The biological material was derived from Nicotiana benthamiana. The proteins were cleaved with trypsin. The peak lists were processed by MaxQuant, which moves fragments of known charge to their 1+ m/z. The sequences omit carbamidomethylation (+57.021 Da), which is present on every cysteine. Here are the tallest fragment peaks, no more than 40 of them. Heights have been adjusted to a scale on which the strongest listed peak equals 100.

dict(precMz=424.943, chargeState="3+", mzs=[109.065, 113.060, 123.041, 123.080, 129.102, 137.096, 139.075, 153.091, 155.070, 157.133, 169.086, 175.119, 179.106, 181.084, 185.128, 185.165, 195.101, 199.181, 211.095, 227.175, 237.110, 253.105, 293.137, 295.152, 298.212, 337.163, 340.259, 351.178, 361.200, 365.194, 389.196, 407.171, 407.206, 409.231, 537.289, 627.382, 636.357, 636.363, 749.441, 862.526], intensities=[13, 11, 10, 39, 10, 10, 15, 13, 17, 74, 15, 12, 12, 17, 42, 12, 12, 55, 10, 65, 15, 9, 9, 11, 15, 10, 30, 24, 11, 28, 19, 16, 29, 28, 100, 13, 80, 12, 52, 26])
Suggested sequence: ALLLLLVGAPHR
How sure: 99%
Formula: C60H105N17O13
Calculated mass: 1271.8078 Da
Intensity explained: 59%
Precursor neutral mass: 1271.807 Da
Fragment annotation: a2 (157.133); y1 (175.119); b2 (185.128); internal LL-CO (199.181); internal LL (227.175); y2-NH3 (295.152); b3 (298.212); internal LLL (340.259); y3 (409.231); y5 (537.289); y6 (636.357); y7 (749.441); y8 (862.526)